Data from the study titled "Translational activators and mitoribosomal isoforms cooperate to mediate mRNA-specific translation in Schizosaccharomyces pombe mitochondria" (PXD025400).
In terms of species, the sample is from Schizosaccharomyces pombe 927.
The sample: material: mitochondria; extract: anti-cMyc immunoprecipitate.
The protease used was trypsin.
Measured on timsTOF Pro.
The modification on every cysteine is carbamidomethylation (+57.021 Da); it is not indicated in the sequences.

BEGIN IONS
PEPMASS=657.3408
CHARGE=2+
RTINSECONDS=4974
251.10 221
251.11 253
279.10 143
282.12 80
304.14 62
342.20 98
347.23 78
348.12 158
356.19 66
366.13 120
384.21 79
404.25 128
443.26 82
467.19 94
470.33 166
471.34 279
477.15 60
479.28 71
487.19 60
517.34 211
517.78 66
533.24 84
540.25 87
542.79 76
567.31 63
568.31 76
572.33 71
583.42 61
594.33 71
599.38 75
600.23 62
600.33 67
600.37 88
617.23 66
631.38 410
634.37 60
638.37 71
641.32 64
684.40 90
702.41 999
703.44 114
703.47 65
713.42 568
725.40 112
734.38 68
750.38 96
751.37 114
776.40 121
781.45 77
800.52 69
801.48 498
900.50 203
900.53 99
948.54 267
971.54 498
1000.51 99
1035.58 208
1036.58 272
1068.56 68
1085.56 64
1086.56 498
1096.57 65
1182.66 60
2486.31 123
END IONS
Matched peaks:
- 702.41: y7
- 801.48: y8
- 631.38: y6
- 948.54: y9
- 251.10: a2
- 517.34: y5
- 1035.58: y10
- 348.12: b3-H2O
- 279.10: b2
- 404.25: y4
- 366.13: b3
- 684.40: y7-H2O
- 347.23: y3
- 356.19: internal ANLG
Shortlist:
#1 DYSFVANLGSLK	99%
PTMs: none | Calculated mass: 1312.6663 Da | Precursor error: +0.6 ppm | Intensity explained: 37% | Cleavages seen: 8 of 11 | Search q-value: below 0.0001 | Source protein: Intermembrane lipid transfer protein vps1302 (vps1302, O42926) | Position in protein: 510-521 | Species: Schizosaccharomyces pombe | Order not shown by the fragments: D1-Y2, S10-K12